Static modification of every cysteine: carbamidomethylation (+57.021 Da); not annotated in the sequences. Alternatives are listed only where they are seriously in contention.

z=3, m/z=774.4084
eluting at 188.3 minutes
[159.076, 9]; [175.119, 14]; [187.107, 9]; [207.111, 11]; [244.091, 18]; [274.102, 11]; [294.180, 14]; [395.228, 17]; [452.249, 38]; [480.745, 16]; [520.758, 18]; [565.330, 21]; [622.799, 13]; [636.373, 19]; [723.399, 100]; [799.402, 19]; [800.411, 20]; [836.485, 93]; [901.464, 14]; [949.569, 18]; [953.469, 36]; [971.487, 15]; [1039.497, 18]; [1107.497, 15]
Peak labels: 294.180: y2 +FK, 395.228: y3 +T, 452.249: y4 +G, 565.330: y5 +L, 636.373: y6 +A, 723.399: y7 +S, 836.485: y8 +I, 949.569: y9 +L, 799.402: b8, 971.487: b10 +TA, 622.799: b13^2 +SAD, 953.469: b10-H2O, 520.758: b11-H2O^2, 207.111: a2, 159.076: internal AS, 244.091: internal DQ, 274.102: internal SAD
Candidate: AYVGHSLATASADQLISALGTFK (confidence 0.99)
Elemental formula: C104H165N27O33
Theoretical neutral mass: 2320.2063 Da
Matched intensity: 81%
Bonds covered: 11 of 22
From protein: Beta-ketoacyl-[acyl-carrier-protein] synthase FabY (fabY, Q9HU15)
Species: Pseudomonas aeruginosa
Observed mass: 2320.203 Da
Residues the ladder does not order: A1-A8, T9-A10, S11-D13, F22-K23

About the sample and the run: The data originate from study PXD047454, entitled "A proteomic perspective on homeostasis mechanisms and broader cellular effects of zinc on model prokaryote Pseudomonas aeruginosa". Sampled organism(s): Pseudomonas aeruginosa PAO1. Proteomic study of how zinc availability affects Pseudomonas aeruginosa, comparing cultures grown in M9 minimal medium with or without 14.2 µM added Zn2+. Strain MPAO1 and a cntM knockout unable to make the zinc-complexing metabolite pseudopaline were used, with biological triplicates analysed by both DDA and DIA. Sample details: material: cells; medium: M9 minimal medium; time: 16 h (mid-log phase). Proteins were digested with trypsin. Spectra from Q Exactive.